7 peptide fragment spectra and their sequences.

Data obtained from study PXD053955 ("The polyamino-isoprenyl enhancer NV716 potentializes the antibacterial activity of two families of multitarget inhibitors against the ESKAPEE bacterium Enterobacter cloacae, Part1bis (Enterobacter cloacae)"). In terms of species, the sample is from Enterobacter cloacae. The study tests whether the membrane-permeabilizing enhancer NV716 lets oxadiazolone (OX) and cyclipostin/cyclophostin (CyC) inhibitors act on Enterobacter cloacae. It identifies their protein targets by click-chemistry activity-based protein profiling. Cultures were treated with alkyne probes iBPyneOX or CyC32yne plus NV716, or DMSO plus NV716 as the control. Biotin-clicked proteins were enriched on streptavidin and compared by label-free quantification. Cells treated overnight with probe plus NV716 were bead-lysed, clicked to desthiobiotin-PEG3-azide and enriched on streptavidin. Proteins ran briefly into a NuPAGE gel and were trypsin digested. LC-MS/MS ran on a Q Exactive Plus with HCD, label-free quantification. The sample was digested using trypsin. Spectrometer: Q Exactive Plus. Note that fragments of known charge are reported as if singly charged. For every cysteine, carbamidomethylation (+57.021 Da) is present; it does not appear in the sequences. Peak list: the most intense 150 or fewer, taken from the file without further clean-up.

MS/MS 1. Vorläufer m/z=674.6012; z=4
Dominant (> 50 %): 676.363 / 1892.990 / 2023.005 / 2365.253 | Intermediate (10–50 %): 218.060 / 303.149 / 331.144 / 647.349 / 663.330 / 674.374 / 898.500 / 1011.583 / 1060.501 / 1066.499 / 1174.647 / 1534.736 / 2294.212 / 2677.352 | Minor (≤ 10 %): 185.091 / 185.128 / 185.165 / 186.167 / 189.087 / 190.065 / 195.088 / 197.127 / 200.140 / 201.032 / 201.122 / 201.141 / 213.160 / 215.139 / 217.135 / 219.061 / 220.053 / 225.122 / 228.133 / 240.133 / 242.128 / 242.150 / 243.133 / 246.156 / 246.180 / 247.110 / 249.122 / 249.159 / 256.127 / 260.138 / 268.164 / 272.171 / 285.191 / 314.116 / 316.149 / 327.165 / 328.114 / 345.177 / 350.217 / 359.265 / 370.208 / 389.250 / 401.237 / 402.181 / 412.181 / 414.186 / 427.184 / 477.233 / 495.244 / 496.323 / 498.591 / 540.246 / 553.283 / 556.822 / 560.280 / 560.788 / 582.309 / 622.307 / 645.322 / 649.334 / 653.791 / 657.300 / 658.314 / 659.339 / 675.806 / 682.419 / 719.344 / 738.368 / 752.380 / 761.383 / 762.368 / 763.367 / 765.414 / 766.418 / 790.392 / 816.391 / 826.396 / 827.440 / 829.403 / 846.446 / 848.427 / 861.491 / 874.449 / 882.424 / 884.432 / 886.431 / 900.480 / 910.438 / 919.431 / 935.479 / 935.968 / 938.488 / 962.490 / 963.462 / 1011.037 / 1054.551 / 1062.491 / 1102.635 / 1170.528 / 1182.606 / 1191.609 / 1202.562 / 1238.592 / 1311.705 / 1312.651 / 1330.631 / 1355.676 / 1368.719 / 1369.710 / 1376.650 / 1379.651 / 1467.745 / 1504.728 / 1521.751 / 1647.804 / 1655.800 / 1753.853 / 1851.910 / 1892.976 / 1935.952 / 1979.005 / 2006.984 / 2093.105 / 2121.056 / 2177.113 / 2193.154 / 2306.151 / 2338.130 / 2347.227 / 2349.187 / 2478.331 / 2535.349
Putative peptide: CGIATTAKPENALGHYITDSVHIVK (confident)
Modifications: only the fixed ones | Chemical formula: C118H191N33O37S | Calculated mass: 2694.3799 Da
Identified fragments: y2 at 246.180, y3 at 359.265, y4 at 496.323, y6 at 682.419, y8 at 898.500, y9 at 1011.583, y10 at 1174.647, y11 at 1311.705, y12 at 1368.719, y17 at 1892.990, y18++ at 1011.037, y20 at 2193.154, y21 at 2294.212, y21+++ at 765.414, y22 at 2365.253, y23 at 2478.331, y24 at 2535.349, b2 at 218.060, b3 at 331.144, b4 at 402.181, b15 at 1521.751, b15++ at 761.383, y11-H2O++ at 647.349, y12-NH3++ at 676.363, y17-NH3++ at 938.488, y22-H2O at 2347.227, b7-H2O at 657.300, b15-NH3 at 1504.728, b15-H2O++ at 752.380, a2 at 190.065, a3 at 303.149, int(IA) at 185.128, int(IV-CO) at 185.165, int(GH) at 195.088, int(IT-H2O) at 197.127, int(AK) at 200.140, int(IV) at 213.160, int(IT) at 215.139, int(GIA) at 242.150, int(ATTA) at 345.177, int(VHI) at 350.217, int(PENA) at 412.181, int(IV-CO) isotope at 186.167, int(AK) isotope at 201.141, b2 isotope at 219.061

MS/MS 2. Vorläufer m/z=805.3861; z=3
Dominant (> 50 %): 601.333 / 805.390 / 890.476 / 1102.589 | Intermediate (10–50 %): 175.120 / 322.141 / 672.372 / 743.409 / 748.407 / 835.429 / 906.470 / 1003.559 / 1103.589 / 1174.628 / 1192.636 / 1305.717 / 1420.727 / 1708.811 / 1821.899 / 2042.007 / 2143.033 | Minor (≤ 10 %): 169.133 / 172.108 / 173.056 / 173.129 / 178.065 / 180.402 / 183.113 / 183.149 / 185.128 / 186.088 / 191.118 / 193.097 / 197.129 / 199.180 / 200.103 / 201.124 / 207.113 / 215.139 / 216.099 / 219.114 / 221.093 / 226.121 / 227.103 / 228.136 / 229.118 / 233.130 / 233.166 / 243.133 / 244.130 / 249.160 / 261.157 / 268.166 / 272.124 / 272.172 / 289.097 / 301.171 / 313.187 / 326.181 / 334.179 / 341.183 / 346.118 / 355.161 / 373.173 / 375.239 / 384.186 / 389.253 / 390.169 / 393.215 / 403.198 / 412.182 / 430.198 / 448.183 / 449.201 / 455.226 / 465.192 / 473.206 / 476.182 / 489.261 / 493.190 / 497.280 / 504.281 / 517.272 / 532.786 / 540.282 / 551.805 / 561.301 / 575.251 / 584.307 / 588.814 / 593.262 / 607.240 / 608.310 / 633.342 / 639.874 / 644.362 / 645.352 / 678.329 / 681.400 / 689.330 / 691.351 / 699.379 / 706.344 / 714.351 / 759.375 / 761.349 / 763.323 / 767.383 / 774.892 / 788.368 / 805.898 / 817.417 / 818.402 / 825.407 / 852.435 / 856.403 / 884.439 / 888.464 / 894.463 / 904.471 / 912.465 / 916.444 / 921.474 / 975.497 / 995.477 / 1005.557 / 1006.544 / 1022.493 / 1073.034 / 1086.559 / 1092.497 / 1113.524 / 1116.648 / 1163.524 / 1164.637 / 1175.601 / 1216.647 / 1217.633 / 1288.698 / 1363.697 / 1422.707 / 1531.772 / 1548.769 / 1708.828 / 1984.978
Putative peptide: GDVTGYICQGFNPVASFPDKNK (confident)
Modifications: only the fixed ones | Chemical formula: C107H160N28O34S | Calculated mass: 2413.1372 Da
Identified fragments: y2 at 261.157, y3 at 389.253, y4 at 504.281, y5 at 601.333, y5++ at 301.171, y6 at 748.407, y7 at 835.429, y8 at 906.470, y9 at 1005.557, y10 at 1102.589, y10++ at 551.805, y11 at 1216.647, y12 at 1363.697, y13 at 1420.727, y14 at 1548.769, y14++ at 774.892, y15 at 1708.811, y16 at 1821.899, y17 at 1984.978, y18 at 2042.007, y19 at 2143.033, b2 at 173.056, b3 at 272.124, b4 at 373.173, b5 at 430.198, b6 at 593.262, b7 at 706.344, y5-NH3 at 584.307, y7-H2O at 817.417, y7-NH3 at 818.402, y8-H2O at 888.464, y14-NH3 at 1531.772, b4-H2O at 355.161, b5-H2O at 412.182, b6-H2O at 575.251, a3 at 244.130, prec+++ at 805.390, int(PV-CO) at 169.133, int(VT-CO) at 173.129, int(VT-H2O) at 183.113, int(QG) at 186.088, int(GY-CO) at 193.097, int(PV) at 197.129, int(VT) at 201.124, int(GY) at 221.093, int(PVA) at 268.166, int(CQ) at 289.097, int(TGY) at 322.141, int(GYI) at 334.179, int(PDK) at 341.183, int(CQG) at 346.118, int(ASFP) at 403.198, int(PDKN) at 455.226, int(CQGF) at 493.190, y10 isotope at 1103.589

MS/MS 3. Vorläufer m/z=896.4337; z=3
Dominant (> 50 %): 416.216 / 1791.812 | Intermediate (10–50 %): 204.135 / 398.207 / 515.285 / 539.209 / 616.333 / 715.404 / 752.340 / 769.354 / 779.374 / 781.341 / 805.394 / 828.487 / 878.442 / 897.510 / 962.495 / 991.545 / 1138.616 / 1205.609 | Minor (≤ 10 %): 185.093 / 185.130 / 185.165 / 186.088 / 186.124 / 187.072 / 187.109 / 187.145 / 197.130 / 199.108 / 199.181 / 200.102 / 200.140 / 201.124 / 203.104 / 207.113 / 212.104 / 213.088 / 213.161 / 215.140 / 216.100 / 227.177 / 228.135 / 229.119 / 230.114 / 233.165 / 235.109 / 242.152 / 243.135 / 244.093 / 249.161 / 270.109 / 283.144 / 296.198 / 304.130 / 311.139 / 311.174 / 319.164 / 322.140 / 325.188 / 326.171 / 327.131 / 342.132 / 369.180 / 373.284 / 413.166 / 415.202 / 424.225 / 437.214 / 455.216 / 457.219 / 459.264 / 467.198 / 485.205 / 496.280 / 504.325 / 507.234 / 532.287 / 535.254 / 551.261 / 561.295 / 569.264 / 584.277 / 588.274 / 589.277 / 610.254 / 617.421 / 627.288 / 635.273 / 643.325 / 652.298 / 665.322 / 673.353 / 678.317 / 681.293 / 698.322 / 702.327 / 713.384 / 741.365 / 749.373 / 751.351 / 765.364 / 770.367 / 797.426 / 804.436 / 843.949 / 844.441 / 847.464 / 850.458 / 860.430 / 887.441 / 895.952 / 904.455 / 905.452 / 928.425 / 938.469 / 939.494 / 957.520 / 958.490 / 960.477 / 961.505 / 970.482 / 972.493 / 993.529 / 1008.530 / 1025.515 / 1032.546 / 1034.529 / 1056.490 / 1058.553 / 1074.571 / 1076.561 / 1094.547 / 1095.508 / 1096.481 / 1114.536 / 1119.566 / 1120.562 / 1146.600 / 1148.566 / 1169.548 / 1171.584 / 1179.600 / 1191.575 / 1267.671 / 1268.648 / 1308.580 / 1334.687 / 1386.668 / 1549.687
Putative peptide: AYSYVNAPDNPDLEFYLVTVPDGK (confident)
Modifications: none | Chemical formula: C124H179N27O40 | Calculated mass: 2686.2803 Da
Identified fragments: y2 at 204.135, y3 at 319.164, y4 at 416.216, y5 at 515.285, y6 at 616.333, y7 at 715.404, y8 at 828.487, y9 at 991.545, y9++ at 496.280, y10 at 1138.616, y11 at 1267.671, b2 at 235.109, b3 at 322.140, b4 at 485.205, b5 at 584.277, b6 at 698.322, b7 at 769.354, b14 at 1549.687, y2-H2O at 186.124, y2-NH3 at 187.109, y4-H2O at 398.207, y10-NH3++ at 561.295, b3-H2O at 304.130, b4-H2O at 467.198, b6-NH3 at 681.293, b7-H2O at 751.351, a2 at 207.113, a7 at 741.365, int(PD-CO) at 185.093, int(LV-CO) at 185.165, int(NA) at 186.088, int(VP) at 197.130, int(VT) at 201.124, int(NP) at 212.104, int(PD) at 213.088, int(LV) at 213.161, int(LE-CO) at 215.140, int(DL) at 229.119, int(LE) at 243.135, int(PDG) at 270.109, int(FY-CO) at 283.144, int(FY) at 311.139, int(PDL) at 326.171, int(PDN) at 327.131, int(VPDG) at 369.180, int(FYL) at 424.225, int(PDLE) at 455.216, int(PDNPD) at 539.209, int(PDNPDL) at 652.298

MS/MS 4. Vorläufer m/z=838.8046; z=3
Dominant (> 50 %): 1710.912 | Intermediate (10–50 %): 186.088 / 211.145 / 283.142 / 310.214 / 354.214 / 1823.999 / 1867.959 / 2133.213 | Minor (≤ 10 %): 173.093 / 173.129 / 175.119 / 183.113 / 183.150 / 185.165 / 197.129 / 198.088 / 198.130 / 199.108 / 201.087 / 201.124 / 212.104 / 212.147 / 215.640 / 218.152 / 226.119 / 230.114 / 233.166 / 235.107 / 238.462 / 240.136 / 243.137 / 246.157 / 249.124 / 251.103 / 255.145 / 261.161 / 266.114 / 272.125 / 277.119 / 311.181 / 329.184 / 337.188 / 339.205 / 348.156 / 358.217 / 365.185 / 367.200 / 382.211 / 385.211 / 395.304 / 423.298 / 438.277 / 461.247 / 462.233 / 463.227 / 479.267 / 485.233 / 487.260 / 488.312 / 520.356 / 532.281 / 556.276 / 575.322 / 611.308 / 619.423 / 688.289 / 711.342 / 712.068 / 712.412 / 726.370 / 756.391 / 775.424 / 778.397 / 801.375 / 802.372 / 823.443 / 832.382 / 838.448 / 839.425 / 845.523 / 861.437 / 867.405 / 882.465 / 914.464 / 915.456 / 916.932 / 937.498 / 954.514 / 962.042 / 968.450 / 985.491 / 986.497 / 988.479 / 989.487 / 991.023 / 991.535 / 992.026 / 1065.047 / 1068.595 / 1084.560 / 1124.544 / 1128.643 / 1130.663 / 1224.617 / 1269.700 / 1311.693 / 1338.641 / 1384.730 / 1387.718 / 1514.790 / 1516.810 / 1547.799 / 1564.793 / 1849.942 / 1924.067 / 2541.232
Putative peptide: ANPVPIVIPVGAEEHFTGVVDLIK (fairly confident)
Modifications: none | Chemical formula: C117H188N28O33 | Calculated mass: 2513.3894 Da
Identified fragments: y4 at 488.312, y10 at 1128.643, y14 at 1514.790, y16 at 1710.912, y17 at 1823.999, y18++ at 962.042, y20 at 2133.213, b2 at 186.088, b3 at 283.142, b4 at 382.211, b5 at 479.267, b3-NH3 at 266.114, b4-NH3 at 365.185, b5-H2O at 461.247, b5-NH3 at 462.233, b6-NH3 at 575.322, a3 at 255.145, a4 at 354.214, int(AE-CO) at 173.093, int(PI-CO) at 183.150, int(PV) at 197.129, int(AE) at 201.087, int(PI) at 211.145, int(NP) at 212.104, int(FT) at 249.124, int(VPI) at 310.214, int(PIVI) at 423.298, int(PIVIP) at 520.356, int(PVPIVI) at 619.423, int(PI) isotope at 212.147

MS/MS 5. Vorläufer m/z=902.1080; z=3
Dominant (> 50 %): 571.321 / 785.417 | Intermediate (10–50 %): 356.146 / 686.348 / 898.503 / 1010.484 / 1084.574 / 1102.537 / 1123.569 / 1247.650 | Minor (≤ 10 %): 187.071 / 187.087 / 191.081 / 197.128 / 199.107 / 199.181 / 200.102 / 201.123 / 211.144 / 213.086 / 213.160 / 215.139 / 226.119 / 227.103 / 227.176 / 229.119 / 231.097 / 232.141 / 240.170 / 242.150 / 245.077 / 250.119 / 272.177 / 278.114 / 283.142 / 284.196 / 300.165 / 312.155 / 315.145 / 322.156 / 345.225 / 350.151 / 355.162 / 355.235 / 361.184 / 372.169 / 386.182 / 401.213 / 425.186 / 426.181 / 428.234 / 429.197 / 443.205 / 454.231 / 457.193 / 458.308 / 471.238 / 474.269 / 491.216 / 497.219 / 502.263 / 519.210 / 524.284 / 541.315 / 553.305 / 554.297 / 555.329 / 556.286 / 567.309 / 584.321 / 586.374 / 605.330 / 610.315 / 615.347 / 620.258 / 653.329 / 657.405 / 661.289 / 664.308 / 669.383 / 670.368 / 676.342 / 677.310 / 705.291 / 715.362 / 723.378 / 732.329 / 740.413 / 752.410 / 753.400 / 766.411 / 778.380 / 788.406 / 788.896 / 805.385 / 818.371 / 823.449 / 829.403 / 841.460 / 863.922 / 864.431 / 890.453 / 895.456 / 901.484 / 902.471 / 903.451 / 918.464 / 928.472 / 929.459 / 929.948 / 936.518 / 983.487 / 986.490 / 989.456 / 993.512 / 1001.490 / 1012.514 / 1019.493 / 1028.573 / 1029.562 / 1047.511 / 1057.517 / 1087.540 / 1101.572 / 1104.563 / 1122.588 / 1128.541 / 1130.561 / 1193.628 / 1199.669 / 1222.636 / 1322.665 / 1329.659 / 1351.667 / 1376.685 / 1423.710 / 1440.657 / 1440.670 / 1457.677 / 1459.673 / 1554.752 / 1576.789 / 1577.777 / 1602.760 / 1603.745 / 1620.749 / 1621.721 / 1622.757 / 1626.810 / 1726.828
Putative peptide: LLQWQATCTPEEYWLVDPLEGR (confident)
Modifications: only the fixed ones | Chemical formula: C123H182N30O37S | Calculated mass: 2703.3003 Da
Identified fragments: y2 at 232.141, y3 at 361.184, y4 at 474.269, y5 at 571.321, y6 at 686.348, y7 at 785.417, y8 at 898.503, y9 at 1084.574, y10 at 1247.650, y11 at 1376.685, b2 at 227.176, b3 at 355.235, b4 at 541.315, b6 at 740.413, b7 at 841.460, b8 at 1001.490, b9 at 1102.537, b12 at 1457.677, b13 at 1620.749, y5-H2O at 553.305, y5-NH3 at 554.297, b4-NH3 at 524.284, b6-NH3 at 723.378, b7-H2O at 823.449, b8-H2O at 983.487, b12-NH3 at 1440.657, a2 at 199.181, int(EG) at 187.071, int(TP) at 199.107, int(QA) at 200.102, int(PL) at 211.144, int(DP) at 213.086, int(LV) at 213.160, int(PE) at 227.103, int(LQ) at 242.150, int(VDP) at 312.155, int(QW) at 315.145, int(YW-CO) at 322.156, int(YW) at 350.151, int(PEE) at 356.146, int(WQA) at 386.182, int(QWQ) at 443.205, int(TPEE) at 457.193, int(PEEY) at 519.210, int(LQWQ) at 556.286, int(PEEYW) at 705.291, int(PEEYWL) at 818.371

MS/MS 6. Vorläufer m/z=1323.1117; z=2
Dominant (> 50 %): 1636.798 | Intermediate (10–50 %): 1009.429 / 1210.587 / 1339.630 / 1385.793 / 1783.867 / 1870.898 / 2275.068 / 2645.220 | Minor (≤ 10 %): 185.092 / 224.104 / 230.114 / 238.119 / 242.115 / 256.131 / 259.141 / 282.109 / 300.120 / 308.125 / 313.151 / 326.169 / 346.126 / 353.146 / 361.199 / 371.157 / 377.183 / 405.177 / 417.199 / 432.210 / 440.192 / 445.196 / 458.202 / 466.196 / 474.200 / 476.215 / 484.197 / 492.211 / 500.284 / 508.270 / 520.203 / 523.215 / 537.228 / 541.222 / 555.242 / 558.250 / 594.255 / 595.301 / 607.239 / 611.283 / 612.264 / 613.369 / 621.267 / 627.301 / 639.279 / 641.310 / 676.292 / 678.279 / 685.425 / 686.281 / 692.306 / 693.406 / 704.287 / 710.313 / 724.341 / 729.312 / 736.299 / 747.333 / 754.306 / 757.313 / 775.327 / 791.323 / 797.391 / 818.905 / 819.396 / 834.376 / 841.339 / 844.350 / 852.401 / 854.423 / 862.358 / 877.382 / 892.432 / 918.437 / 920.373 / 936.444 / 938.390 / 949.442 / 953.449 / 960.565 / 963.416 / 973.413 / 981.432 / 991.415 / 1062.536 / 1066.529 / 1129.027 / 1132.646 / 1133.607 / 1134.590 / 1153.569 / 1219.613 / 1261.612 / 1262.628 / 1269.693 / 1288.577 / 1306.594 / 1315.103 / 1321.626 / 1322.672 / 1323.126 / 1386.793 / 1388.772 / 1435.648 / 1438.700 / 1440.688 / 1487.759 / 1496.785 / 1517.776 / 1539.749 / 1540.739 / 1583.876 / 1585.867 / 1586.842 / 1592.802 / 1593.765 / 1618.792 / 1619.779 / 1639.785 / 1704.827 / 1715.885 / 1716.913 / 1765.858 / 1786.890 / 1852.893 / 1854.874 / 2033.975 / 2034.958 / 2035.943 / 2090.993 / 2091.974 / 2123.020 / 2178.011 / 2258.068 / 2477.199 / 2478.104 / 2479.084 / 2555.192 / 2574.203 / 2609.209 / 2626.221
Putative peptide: APSDPSGYSFPTVEGSLTQESFWR (confident)
Modifications: none | Chemical formula: C119H169N29O40 | Calculated mass: 2644.2082 Da
Identified fragments: y2 at 361.199, y3 at 508.270, y4 at 595.301, y5 at 724.341, y6 at 852.401, y7 at 953.449, y8 at 1066.529, y9 at 1153.569, y10 at 1210.587, y11 at 1339.630, y12 at 1438.700, y13 at 1539.749, y14 at 1636.798, y14++ at 818.905, y15 at 1783.867, y15++ at 892.432, y16 at 1870.898, y17 at 2033.975, y18 at 2090.993, y19 at 2178.011, y20 at 2275.068, y23 at 2574.203, b3 at 256.131, b4 at 371.157, b6 at 555.242, b7 at 612.264, b8 at 775.327, b9 at 862.358, b10 at 1009.429, b13 at 1306.594, b14 at 1435.648, y14-H2O at 1618.792, y14-NH3 at 1619.779, y15-H2O at 1765.858, y16-H2O at 1852.893, y20-H2O++ at 1129.027, b3-H2O at 238.119, b4-H2O at 353.146, b6-H2O at 537.228, b7-H2O at 594.255, b8-H2O at 757.313, b9-H2O at 844.350, b10-H2O at 991.415, b13-H2O at 1288.577, a8 at 747.333, a10 at 981.432, prec at 2645.220, int(PS) at 185.092, int(PSG-H2O) at 224.104, int(TQ) at 230.114, int(PSG) at 242.115, int(PSD-H2O) at 282.109, int(PSD) at 300.120, int(SGY) at 308.125, int(PSGY) at 405.177, int(QESF) at 492.211, int(PSGYSF) at 639.279

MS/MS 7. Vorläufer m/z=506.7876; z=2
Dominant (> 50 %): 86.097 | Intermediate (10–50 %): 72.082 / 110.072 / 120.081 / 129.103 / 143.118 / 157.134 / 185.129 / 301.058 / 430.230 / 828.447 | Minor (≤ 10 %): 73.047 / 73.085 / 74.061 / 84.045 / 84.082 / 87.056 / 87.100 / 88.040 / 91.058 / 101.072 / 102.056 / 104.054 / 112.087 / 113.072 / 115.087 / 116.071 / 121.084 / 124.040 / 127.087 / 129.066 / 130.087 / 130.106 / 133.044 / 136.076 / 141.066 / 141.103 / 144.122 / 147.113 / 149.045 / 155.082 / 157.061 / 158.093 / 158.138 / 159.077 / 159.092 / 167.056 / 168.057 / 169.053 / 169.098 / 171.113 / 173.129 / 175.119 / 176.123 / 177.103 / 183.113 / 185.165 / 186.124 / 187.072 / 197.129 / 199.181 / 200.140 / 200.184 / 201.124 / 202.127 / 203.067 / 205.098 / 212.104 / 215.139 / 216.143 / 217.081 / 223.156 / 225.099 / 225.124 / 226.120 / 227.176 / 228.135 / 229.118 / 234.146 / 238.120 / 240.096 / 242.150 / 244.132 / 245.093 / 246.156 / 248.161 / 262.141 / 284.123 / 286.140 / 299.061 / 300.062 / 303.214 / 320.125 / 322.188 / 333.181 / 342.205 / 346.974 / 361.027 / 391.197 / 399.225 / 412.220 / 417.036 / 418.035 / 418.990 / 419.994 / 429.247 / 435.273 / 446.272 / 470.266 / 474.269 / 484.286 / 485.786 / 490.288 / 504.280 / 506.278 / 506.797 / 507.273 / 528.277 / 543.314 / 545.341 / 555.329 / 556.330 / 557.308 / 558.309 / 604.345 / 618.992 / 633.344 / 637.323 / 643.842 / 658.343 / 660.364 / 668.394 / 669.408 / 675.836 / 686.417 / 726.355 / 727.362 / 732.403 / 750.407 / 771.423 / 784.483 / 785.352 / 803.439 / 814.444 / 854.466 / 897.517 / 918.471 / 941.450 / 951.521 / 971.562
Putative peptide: ALGLDIPADK (confident)
Modifications: none | Chemical formula: C45H77N11O15 | Calculated mass: 1011.5601 Da
Identified fragments: y1 at 147.113, y2 at 262.141, y3 at 333.181, y4 at 430.230, y5 at 543.314, y6 at 658.343, y7 at 771.423, y8 at 828.447, b2 at 185.129, b3 at 242.150, b5 at 470.266, y1-H2O at 129.103, y1-NH3 at 130.087, y2-H2O at 244.132, y4-H2O at 412.220, a2 at 157.134, int(PA-CO) at 141.103, int(LG-CO) at 143.118, int(AD-CO) at 159.077, int(PA) at 169.098, int(LG) at 171.113, int(AD) at 187.072, int(LD-CO) at 201.124, int(LD) at 229.118, int(PAD) at 284.123, int(GLD) at 286.140, int(LDI) at 342.205, int(LGLD) at 399.225, imm(K-NH3) at 84.082, imm(L/I) at 86.097, imm(D) at 88.040, imm(L/I) isotope at 87.100, y1-H2O isotope at 130.106, int(LG-CO) isotope at 144.122, a2 isotope at 158.138, int(LD-CO) isotope at 202.127